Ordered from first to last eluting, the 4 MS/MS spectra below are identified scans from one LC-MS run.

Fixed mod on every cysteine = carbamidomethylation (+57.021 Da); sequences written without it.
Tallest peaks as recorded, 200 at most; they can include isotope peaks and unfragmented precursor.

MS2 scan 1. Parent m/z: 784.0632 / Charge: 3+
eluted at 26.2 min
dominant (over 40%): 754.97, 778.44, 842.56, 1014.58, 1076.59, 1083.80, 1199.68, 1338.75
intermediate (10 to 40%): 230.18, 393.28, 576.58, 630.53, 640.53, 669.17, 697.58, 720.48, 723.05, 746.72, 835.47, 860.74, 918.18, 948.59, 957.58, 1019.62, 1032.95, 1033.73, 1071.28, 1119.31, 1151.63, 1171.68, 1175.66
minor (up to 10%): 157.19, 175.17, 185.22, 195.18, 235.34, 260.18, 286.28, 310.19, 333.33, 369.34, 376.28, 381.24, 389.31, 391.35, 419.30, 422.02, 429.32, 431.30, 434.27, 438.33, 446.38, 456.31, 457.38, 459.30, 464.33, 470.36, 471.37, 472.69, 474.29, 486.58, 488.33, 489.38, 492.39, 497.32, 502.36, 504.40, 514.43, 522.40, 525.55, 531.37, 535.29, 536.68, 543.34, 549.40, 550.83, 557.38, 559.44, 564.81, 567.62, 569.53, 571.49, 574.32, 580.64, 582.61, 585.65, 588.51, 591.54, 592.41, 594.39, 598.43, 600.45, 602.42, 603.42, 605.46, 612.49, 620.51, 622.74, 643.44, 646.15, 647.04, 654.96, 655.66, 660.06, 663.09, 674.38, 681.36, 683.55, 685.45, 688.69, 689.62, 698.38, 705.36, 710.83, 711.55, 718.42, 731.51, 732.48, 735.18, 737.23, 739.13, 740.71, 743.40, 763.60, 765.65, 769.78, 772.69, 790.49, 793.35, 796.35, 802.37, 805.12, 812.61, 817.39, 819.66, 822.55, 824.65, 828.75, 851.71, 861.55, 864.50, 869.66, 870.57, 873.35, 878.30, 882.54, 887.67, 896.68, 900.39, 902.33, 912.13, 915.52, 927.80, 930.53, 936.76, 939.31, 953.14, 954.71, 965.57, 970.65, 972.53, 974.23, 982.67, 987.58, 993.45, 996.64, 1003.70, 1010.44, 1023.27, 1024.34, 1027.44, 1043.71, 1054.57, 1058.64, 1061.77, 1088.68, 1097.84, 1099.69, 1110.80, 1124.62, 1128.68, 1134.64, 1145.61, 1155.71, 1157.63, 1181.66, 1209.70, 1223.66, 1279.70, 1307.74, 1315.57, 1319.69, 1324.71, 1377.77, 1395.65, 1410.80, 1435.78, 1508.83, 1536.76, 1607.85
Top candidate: IATTEDRQGVGAHGDPDAIGTLR [high, 99%]
Mods: none; Molecular formula: C97H160N32O36; Calculated monoisotopic mass: 2349.1673 Da; Order not fixed by the main ion series: R7-Q8, P16-D17, T21-L22
Annotation:
175.17,y1
185.22,b2
286.28,b3
446.38,y4
559.44,y5
576.58,y11++
630.53,y6
640.53,y13++
654.96,b20+++
669.17,b13++
697.58,b14++
718.42,y15++
723.05,y21+++
746.72,y22+++
754.97,b15++
778.44,precursor-H2O+++
842.56,y8
860.74,y17++
896.68,b18++
915.52,b8
918.18,y18++
953.14,b19++
957.58,y9
972.53,b9
982.67,y19++
1014.58,y10
1032.95,y20++
1083.80,y21++
1088.68,b22++
1119.31,y22++
1128.68,b11
1151.63,y11
1171.68,a12
1181.66,b12-H2O
1199.68,b12
1279.70,y13
1435.78,y15
1508.83,b15

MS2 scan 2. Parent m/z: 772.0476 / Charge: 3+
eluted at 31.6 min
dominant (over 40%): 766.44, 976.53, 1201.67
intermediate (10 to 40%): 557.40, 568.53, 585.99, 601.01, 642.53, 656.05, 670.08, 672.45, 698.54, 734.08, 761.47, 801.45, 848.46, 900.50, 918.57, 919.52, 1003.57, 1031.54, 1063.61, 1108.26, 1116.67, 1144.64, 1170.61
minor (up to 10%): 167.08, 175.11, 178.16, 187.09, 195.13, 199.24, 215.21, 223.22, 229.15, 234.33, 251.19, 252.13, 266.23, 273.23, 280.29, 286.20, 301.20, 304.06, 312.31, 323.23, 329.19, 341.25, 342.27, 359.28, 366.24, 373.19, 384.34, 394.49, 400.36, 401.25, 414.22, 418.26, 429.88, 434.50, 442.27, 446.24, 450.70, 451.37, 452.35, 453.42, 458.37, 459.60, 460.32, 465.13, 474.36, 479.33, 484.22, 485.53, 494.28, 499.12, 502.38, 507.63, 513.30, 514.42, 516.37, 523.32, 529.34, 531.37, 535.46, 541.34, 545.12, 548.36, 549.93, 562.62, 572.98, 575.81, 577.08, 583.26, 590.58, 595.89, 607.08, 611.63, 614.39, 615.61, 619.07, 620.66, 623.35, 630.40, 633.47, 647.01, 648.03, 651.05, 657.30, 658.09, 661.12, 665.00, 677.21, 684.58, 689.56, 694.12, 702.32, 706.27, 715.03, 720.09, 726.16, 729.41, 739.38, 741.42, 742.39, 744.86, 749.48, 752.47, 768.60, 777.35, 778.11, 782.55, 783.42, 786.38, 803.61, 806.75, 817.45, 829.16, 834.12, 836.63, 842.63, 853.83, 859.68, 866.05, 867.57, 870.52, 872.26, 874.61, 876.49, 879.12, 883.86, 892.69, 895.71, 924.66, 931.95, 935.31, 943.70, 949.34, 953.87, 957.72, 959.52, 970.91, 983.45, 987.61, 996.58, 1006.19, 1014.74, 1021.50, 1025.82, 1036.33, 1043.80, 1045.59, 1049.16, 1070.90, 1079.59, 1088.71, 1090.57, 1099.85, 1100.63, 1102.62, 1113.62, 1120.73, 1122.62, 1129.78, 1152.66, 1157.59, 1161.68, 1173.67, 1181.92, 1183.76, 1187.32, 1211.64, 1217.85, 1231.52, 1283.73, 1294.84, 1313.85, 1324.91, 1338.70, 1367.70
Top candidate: VGEMERDTIIGHGASMVLNER [high, 99%]
Mods: none; Molecular formula: C95H160N30O33S2; Calculated monoisotopic mass: 2313.1205 Da; Order not fixed by the main ion series: E3-D7, N19-E20
Annotation:
175.11,y1
401.25,y3-NH3
418.26,y3
531.37,y4
557.40,y10++
585.99,y11++
630.40,y5
642.53,y12++
670.08,b12++
698.54,b13++
734.08,b14++
749.48,y14++
761.47,y6
766.44,precursor-H2O+++
817.45,b7
848.46,y7
892.69,b17++
900.50,b8-H2O
918.57,b8
919.52,y8
959.52,y9-NH3
976.53,y9
1003.57,a9
1031.54,b9
1079.59,y19++
1108.26,y20++
1113.62,y10
1116.67,a10
1144.64,b10
1170.61,y11
1201.67,b11
1283.73,y12
1338.70,b12

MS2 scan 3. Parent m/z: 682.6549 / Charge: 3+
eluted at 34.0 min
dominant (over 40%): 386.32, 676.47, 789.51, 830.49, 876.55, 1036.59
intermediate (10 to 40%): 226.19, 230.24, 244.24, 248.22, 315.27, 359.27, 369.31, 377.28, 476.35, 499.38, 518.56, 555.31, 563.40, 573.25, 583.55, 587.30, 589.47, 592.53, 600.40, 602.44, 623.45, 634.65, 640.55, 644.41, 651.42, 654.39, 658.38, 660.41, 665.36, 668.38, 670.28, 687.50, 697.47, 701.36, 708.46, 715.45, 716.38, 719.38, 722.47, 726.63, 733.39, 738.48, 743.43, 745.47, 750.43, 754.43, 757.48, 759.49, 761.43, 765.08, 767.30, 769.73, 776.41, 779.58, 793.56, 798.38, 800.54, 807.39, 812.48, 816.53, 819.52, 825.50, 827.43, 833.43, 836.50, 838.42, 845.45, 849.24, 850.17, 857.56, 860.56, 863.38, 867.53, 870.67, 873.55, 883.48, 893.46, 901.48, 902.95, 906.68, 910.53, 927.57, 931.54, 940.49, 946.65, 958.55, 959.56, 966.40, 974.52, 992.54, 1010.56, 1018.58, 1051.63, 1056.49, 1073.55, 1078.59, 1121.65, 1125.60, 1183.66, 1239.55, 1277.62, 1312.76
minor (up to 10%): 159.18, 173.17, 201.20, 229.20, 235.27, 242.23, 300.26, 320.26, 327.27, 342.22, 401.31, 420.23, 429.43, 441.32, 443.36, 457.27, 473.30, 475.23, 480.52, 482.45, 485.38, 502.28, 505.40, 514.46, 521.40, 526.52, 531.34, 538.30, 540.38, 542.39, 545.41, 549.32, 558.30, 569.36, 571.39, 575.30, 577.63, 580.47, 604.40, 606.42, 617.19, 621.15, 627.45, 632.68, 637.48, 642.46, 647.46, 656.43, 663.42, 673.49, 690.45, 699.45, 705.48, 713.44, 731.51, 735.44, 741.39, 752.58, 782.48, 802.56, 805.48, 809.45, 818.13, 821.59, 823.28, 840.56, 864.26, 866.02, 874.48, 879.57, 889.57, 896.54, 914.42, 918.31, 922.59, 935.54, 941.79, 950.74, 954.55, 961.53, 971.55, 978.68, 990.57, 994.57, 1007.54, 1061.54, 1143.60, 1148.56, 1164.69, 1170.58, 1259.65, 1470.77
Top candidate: GSVACTGTEFCSLSIVETK [high, 99%]
Mods: only the fixed ones; Molecular formula: C85H140N22O32S2; Calculated monoisotopic mass: 2044.9445 Da; Order not fixed by the main ion series: G1-V3, G7-T8, T18-K19
Annotation:
226.19,b3-H2O
230.24,y2-H2O
244.24,b3
248.22,y2
315.27,b4
359.27,y3-H2O
377.28,y3
457.27,b5-H2O
475.23,b5
476.35,y4
558.30,b6-H2O
571.39,y5-H2O
589.47,y5
592.53,y10++
658.38,y6-H2O
676.47,y6
789.51,y7
863.38,b9
864.26,b9 isotope
876.55,y8
1010.56,b10
1036.59,y9
1170.58,b11
1183.66,y10
1312.76,y11
1470.77,y13

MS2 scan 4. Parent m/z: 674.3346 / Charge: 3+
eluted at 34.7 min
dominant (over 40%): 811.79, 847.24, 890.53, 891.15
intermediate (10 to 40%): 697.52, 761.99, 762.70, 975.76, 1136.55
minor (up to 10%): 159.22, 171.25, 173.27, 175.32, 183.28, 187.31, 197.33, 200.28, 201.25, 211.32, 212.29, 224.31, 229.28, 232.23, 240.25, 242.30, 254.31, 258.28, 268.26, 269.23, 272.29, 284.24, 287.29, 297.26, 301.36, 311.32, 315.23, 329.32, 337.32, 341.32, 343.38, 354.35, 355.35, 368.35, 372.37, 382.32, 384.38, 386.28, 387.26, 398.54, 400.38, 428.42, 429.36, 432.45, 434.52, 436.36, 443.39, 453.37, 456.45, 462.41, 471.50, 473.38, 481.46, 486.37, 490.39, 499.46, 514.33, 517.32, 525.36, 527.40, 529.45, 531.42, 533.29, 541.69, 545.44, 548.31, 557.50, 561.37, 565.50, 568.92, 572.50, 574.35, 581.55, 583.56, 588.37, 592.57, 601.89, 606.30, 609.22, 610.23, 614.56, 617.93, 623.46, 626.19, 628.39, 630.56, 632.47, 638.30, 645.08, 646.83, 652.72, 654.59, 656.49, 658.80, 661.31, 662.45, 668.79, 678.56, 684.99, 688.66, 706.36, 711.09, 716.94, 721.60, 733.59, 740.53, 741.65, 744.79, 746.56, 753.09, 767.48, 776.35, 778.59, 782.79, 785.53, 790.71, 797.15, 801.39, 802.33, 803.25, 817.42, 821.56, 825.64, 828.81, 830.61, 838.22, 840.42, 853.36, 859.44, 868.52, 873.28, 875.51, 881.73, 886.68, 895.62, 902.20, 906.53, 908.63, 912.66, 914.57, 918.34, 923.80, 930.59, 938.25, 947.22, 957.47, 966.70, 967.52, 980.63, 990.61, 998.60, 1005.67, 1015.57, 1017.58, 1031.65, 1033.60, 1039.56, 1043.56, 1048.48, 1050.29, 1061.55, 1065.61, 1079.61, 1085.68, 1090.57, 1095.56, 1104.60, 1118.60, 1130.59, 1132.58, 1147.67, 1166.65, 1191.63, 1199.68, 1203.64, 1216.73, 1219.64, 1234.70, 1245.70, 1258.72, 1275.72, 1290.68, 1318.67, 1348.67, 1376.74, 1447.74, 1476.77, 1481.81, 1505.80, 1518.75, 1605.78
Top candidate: AGLSAVETRPFEMAAWER [high, 99%]
Mods: none; Molecular formula: C89H137N25O27S; Calculated monoisotopic mass: 2019.9836 Da; Order not fixed by the main ion series: P10-M13, A15-R18
Annotation:
159.22,W immonium
242.30,b3
311.32,b4-H2O
329.32,b4
400.38,b5
561.37,y4
632.47,y5
646.83,y10++
668.79,precursor-H2O+++
697.52,y11++
753.09,y12-H2O++
761.99,y12++
811.79,y13++
838.22,y14-H2O++
847.24,y14++
881.73,y15-H2O++
890.53,y15++
947.22,y16++
966.70,y17-H2O++
975.76,y17++
1136.55,y9

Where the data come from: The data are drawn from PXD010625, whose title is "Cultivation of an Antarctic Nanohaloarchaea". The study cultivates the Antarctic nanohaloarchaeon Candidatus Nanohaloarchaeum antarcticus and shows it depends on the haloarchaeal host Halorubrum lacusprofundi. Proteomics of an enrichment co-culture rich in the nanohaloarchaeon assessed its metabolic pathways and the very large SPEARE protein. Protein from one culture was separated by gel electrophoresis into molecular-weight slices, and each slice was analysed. Digestion of the proteins employed trypsin. Analysis was carried out on Orbitrap Fusion Lumos. Fragment m/z values are accurate only to about 0.5.